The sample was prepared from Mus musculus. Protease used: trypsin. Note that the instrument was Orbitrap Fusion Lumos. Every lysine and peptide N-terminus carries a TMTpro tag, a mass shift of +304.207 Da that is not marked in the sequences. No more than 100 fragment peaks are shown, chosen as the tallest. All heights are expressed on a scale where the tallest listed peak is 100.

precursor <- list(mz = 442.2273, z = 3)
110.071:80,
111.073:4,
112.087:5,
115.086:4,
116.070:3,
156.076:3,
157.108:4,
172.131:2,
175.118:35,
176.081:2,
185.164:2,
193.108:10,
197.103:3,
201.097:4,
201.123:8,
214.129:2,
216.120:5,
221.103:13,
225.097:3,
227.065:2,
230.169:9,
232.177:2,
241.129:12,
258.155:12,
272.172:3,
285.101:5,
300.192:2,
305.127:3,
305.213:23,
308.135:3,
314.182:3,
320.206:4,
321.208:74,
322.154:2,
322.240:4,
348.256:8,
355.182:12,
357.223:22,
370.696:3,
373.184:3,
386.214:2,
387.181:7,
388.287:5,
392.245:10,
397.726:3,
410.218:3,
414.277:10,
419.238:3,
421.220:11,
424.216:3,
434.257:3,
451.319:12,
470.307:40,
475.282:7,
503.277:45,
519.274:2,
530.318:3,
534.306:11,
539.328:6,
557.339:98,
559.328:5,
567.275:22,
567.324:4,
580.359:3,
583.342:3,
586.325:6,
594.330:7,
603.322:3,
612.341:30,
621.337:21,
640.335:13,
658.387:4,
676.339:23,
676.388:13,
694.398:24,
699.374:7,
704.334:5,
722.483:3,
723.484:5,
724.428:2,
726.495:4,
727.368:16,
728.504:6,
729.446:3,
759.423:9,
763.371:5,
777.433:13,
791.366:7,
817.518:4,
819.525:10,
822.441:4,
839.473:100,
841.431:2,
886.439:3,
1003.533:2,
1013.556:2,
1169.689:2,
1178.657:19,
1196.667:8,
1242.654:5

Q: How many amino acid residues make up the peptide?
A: 8 residues in total.

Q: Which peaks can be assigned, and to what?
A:
y1: 175.12
y2: 322.15
y3: 421.22
y4: 534.31
y5: 621.34
b2: 567.28
b3: 704.33
b4: 791.37
y1-H2O: 157.11
y2-CH4SO: 258.16
y2-NH3: 305.13
y3-CH4SO: 357.22
y4-CH4SO: 470.31
y5-CH4SO: 557.34
y5-H2O: 603.32
y6-CH4SO: 694.40
y6-H2O²⁺: 370.70
y7-CH4SO: 841.43
b2-CH4SO: 503.28
b3-CH4SO: 640.34
b4-CH4SO: 727.37
b4-H2O²⁺: 387.18
b5-H2O: 886.44
a1: 392.25
a3: 676.34
a4: 763.37
int(SLV): 300.19
imm(H): 110.07
imm(R-NH3): 112.09
cleaved tag: 305.21
imm(H)+i: 111.07

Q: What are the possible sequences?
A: DM[Oxidation]HSLVM[Oxidation]R
Estimated confidence: 0.99
Alternatives: none close